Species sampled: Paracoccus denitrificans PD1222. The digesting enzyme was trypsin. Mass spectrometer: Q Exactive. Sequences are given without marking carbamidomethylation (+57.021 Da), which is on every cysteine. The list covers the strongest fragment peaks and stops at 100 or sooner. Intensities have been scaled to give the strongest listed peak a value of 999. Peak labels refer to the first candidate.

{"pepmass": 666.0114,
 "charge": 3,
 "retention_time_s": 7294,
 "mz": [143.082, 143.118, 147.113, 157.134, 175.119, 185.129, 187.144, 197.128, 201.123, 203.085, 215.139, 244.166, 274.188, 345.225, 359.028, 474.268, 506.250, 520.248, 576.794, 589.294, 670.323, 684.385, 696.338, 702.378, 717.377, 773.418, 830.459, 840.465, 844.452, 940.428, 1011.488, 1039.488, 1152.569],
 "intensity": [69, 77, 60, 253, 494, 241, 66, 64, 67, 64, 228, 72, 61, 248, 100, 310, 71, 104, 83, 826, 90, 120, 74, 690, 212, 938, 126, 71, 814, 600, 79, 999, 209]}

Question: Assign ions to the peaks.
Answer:
| m/z | ion |
|---|---|
| 175.119 | y1 |
| 274.188 | y2 |
| 345.225 | y3 |
| 474.268 | y4 |
| 589.294 | y5 |
| 702.378 | y6 |
| 773.418 | y7 |
| 844.452 | y8 |
| 143.082 | b2 |
| 940.428 | b9 |
| 1039.488 | b10 |
| 520.248 | b10(2+) |
| 1152.569 | b11 |
| 576.794 | b11(2+) |
| 1011.488 | a10 |
| 157.134 | int LA-28 |
| 185.129 | int LA |
| 187.144 | int TL-28 |
| 197.128 | int TL-18 |
| 215.139 | int TL |

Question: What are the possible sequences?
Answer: AATLAHMEDVLAALDEAVR [almost certain]

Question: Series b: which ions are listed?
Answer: b2, b9, b10 and b11.

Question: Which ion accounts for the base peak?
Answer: mz=1039.488; ion=b10; description=the first 10 residues (AATLAHMEDV), charge 1+

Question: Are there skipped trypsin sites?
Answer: No missed cleavages.

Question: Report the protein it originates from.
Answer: Aldo/keto reductase (Pden_2824, A1B5W4), residues 151 to 169.